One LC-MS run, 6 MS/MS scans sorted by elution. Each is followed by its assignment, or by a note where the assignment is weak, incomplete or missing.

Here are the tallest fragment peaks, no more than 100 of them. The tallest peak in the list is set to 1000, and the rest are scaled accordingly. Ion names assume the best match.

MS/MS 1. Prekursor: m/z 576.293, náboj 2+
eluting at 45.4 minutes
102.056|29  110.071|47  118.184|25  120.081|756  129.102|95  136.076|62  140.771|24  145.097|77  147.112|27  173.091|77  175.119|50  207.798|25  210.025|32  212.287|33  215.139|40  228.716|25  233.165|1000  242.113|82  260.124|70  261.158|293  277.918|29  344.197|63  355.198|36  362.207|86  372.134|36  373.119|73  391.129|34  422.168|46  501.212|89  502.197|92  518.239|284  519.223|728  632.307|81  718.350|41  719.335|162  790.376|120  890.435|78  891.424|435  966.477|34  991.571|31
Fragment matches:
  120.081 imm. F
  129.102 y1-H2O
  145.097 TA-CO internal
  147.112 y1
  173.091 TA internal
  215.139 IT internal
  233.165 a2
  242.113 TAS-H2O internal
  260.124 TAS internal
  261.158 b2
  344.197 b3-H2O
  362.207 b3
  373.119 PC[Carbamidomethyl]N[Deamidated] internal
  422.168 y3
  501.212 y4-H2O
  502.197 y4-NH3
  519.223 y4
  632.307 y5
  719.335 y6
  790.376 y7
  890.435 b8
  891.424 y8
Assignment: FITASLPC[Carbamidomethyl]N[Deamidated]K
Confidence: high, 99%
Modified residues: carbamidomethylation on C8 and deamidation on N9 | Calculated monoisotopic mass: 1150.5692 Da | Backbone bonds with an ion: 8 of 9 | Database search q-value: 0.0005

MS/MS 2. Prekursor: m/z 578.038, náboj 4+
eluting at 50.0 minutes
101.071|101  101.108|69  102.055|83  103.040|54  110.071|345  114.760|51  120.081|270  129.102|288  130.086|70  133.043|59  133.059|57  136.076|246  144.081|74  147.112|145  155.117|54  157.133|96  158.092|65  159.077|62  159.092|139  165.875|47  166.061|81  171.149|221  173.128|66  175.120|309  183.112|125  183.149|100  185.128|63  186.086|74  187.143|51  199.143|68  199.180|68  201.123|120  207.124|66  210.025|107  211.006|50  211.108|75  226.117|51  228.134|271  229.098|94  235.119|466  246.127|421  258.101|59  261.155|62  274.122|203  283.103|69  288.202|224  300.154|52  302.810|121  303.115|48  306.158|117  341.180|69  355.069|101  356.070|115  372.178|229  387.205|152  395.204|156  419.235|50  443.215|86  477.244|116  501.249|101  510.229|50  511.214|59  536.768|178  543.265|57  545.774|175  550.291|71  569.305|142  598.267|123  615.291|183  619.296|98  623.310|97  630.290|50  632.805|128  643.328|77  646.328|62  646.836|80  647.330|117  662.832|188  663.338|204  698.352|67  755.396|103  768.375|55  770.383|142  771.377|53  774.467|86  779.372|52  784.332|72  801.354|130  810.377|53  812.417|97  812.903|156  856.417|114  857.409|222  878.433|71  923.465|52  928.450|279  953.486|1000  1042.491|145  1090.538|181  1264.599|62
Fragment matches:
  101.108 imm. K
  102.055 imm. E
  110.071 imm. H
  133.043 a1
  158.092 y1-NH3
  175.120 y1
  246.127 a2
  274.122 b2
  300.154 ADL internal
  306.158 y2
  372.178 PHH internal
  387.205 b3
  443.215 APHH internal
  477.244 y8^2
  501.249 b4
  536.768 y9-H2O^2
  545.774 y9^2
  598.267 b5-NH3
  615.291 b5
  662.832 y11^2
  663.338 y11^2 isotope
  698.352 y12^2
  770.383 p^3
  784.332 b7-NH3
  801.354 b7
  812.417 y14^2
  953.486 y8
  1090.538 y9
Assignment: C[Carbamidomethyl]LLNNADLAPHHPKD[Dehydrated]PVEMR
Confidence: low, 55%
Other possibilities: C[Carbamidomethyl]LLNNADLAPHHPKDPVE[Dehydrated]MR [very low, 30%]
Too few site-determining ions to place the modification firmly.

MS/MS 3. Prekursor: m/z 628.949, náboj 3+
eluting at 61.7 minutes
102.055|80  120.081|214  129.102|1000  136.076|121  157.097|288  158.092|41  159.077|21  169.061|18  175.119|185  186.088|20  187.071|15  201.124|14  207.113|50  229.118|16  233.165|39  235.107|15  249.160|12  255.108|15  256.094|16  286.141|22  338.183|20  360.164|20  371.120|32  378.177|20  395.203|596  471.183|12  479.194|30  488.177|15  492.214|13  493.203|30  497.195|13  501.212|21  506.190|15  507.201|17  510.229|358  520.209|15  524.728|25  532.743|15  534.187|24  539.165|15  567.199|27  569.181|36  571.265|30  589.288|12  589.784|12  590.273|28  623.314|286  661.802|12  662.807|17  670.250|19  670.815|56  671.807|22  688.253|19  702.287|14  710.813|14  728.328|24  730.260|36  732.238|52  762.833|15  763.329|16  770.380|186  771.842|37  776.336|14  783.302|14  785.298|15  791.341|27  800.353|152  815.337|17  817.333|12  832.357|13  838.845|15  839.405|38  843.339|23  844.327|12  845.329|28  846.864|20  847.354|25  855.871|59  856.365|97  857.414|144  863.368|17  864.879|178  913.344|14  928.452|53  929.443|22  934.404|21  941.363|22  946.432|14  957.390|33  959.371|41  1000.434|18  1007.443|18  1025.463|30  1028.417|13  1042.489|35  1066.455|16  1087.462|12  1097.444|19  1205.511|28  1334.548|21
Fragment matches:
  102.055 imm. E
  120.081 imm. F
  129.102 a2
  136.076 imm. Y
  157.097 b2
  158.092 y1-NH3
  159.077 AS internal
  169.061 EG-H2O internal
  175.119 y1
  186.088 NA internal
  187.071 EG internal
  201.124 VE-CO internal
  207.113 SF-CO internal
  229.118 VE internal
  235.107 SF internal
  286.141 b3
  338.183 y2
  378.177 y3-NH3
  395.203 y3
  492.214 y4-H2O
  493.203 y4-NH3
  510.229 y4
  567.199 b6
  623.314 y5
  728.328 y12^2
  730.260 b7
  762.833 y13-H2O^2
  763.329 y13-NH3^2
  770.380 y6
  771.842 y13^2
  791.341 y14-H2O^2
  800.353 y14^2
  839.405 y7-H2O
  843.339 b8
  855.871 y15-H2O^2
  856.365 y15-NH3^2
  857.414 y7
  864.879 y15^2
  928.452 y8
  957.390 b9
  1000.434 a10
  1025.463 y9-NH3
  1028.417 b10
  1042.489 y9
  1097.444 b11-H2O
Assignment: GVEGSDYINASFIDGYR, carrying a sodium ion in place of a proton (+21.982 Da) at an undetermined site
Confidence: low, 45%
Other possibilities: GVEGSDYINASFLDGYR and a sodium ion in place of a proton (+21.982 Da), position not fixed by the fragments [low, 45%]
I/L variants: identical fragment masses.

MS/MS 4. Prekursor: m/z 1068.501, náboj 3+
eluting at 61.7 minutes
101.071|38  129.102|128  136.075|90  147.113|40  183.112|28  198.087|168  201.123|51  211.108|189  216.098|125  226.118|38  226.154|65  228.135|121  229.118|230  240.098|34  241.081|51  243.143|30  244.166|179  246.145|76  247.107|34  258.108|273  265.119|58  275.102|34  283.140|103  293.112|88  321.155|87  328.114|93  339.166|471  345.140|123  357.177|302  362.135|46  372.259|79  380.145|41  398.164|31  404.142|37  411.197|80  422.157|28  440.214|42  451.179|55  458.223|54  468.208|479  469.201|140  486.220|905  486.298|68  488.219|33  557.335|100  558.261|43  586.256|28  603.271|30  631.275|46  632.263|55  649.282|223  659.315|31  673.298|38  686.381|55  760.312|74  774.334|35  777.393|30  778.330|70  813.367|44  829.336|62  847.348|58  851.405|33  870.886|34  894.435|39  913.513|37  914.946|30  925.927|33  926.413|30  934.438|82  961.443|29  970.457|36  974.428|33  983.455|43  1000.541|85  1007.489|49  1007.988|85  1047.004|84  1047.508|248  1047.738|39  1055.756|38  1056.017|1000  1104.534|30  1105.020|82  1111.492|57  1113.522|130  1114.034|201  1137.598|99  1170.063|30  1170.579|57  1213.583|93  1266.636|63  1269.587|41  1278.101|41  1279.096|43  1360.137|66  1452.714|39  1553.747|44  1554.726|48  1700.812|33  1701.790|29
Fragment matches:
  101.071 imm. Q
  129.102 y1-H2O
  136.075 imm. Y
  147.113 y1
  198.087 SQ-H2O internal
  201.123 a2
  211.108 b2-H2O
  216.098 SQ internal
  226.154 y2-H2O
  228.135 NL internal
  229.118 b2
  240.098 QE-H2O internal
  243.143 NK internal
  244.166 y2
  258.108 QE internal
  265.119 EY-CO internal
  275.102 EY-H2O internal
  283.140 PGQ internal
  293.112 EY internal
  339.166 b3-H2O
  345.140 SQE internal
  357.177 b3
  362.135 YES-H2O internal
  372.259 y3
  380.145 YES internal
  398.164 DPGQ internal
  404.142 EYE-H2O internal
  411.197 PGQQ internal
  422.157 EYE internal
  458.223 a4
  468.208 b4-H2O
  469.201 b4-NH3
  486.220 b4
  486.298 y4
  557.335 y5
  558.261 PGQQF internal
  631.275 b5-H2O
  632.263 b5-NH3
  649.282 b5
  659.315 PGQQFT internal
  686.381 y6
  760.312 b6-H2O
  777.393 y13^2
  778.330 b6
  847.348 b7-H2O
  913.513 y8
  914.946 y15^2
  970.457 y16-NH3^2
  1000.541 y9
  1007.489 y17^2
  1007.988 y17^2 isotope
  1047.004 y18-H2O^2
  1047.508 y18-NH3^2
  1056.017 y18^2
  1104.534 y19-H2O^2
  1105.020 y19-NH3^2
  1113.522 y19^2
  1114.034 y19^2 isotope
  1137.598 y10
  1170.063 y20^2
  1213.583 y21^2
  1266.636 y11
  1269.587 y22-NH3^2
  1278.101 y22^2
  1452.714 y12
  1553.747 y13
  1700.812 y14
Assignment: [Formyl]-LSQEYESIDPGQQFTWEHSNLEANKPK
Confidence: fairly high, 90%
Modified residues: formylation on the N-terminus | Calculated monoisotopic mass: 3202.4843 Da | Backbone bonds with an ion: 23 of 26 | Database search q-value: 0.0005

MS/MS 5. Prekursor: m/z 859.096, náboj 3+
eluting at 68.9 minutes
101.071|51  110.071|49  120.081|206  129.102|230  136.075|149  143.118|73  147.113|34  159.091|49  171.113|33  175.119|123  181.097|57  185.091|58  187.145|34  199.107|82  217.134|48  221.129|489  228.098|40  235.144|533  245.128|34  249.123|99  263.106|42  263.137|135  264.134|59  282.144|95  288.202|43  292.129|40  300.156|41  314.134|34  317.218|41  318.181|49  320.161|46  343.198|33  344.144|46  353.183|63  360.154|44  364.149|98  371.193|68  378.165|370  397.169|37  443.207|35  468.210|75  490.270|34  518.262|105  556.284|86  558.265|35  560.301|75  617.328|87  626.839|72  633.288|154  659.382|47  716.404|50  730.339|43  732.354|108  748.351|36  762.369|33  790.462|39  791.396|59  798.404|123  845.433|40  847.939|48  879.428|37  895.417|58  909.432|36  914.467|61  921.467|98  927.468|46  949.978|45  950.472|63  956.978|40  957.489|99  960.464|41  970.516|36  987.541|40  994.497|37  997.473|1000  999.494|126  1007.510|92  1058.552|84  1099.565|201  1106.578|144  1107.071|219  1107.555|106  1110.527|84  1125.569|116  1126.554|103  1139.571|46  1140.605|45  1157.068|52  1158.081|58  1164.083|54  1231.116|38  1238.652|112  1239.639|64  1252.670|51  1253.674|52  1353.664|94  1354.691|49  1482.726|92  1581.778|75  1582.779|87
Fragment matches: none
Assignment: no confident match

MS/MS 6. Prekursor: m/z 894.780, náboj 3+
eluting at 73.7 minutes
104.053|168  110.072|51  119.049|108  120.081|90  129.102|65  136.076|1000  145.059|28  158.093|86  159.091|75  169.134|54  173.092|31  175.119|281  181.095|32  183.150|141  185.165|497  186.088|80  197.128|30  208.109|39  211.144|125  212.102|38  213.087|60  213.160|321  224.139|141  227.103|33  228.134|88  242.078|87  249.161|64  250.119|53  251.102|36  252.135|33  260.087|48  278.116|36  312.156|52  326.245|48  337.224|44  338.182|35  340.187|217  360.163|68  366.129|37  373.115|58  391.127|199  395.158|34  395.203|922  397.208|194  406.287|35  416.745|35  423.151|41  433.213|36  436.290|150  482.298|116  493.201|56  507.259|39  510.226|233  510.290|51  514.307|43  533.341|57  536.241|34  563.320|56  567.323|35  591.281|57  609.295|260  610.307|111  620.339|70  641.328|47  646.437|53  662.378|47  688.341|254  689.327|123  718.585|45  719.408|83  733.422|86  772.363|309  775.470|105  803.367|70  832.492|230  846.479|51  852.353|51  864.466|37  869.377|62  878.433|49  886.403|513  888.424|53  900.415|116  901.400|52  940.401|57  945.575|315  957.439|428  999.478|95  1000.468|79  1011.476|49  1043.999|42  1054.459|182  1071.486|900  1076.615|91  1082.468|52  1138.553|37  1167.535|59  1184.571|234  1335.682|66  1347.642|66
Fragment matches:
  104.053 imm. M
  136.076 imm. Y
  145.059 GS internal
  158.093 y1-NH3
  175.119 y1
  183.150 PL-CO internal
  185.165 a2
  186.088 NA internal
  211.144 PL internal
  213.160 b2
  228.134 IN internal
  242.078 GSD-H2O internal
  260.087 GSD internal
  326.245 b3
  338.182 y2
  366.129 SDY internal
  391.127 MGSD internal
  395.203 y3
  423.151 GSDY internal
  436.290 b4-H2O
  493.201 y4-NH3
  510.226 y4
  533.341 b5-H2O
  536.241 y9^2
  591.281 y5-H2O
  609.295 y5
  646.437 b6-H2O
  772.363 y6
  775.470 b7
  832.492 b8
  869.377 y15^2
  886.403 y7
  940.401 y8-NH3
  945.575 b9
  957.439 y8
  1054.459 y9-NH3
  1071.486 y9
  1076.615 b10
  1167.535 y10-NH3
  1184.571 y10
  1335.682 b13
  1347.642 y11
Assignment: VILQPLE[Dehydrated]GIMGSDYINANYVDGYR
Confidence: low, 40%

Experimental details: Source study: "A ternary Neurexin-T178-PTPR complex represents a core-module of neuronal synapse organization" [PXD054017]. Species in the dataset: Mus musculus and Rattus norvegicus. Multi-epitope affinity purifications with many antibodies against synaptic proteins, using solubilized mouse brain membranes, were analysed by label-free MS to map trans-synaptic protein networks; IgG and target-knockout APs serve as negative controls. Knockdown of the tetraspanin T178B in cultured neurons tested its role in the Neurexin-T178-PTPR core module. Proteins were proteolysed with trypsin.